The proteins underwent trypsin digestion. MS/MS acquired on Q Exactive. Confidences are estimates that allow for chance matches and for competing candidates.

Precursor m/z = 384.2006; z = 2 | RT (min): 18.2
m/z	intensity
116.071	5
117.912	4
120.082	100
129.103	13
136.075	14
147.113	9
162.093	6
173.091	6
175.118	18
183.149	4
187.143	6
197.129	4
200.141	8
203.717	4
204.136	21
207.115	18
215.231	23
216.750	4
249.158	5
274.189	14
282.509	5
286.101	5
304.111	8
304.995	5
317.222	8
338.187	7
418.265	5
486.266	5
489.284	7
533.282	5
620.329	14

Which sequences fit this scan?
FSDTIGK [99%]

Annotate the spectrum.
147.11 is y1 +K, 204.14 is y2 +G, 317.22 is y3 +I, 418.27 is y4 +T, 620.33 is y6 +SD, 129.10 is y1-H2O, 207.12 is a2, 120.08 is Imm-F

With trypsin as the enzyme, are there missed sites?
The peptide contains none.

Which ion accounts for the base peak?
The signal at m/z 120.082 is annotated Imm-F: the immonium ion of phenylalanine.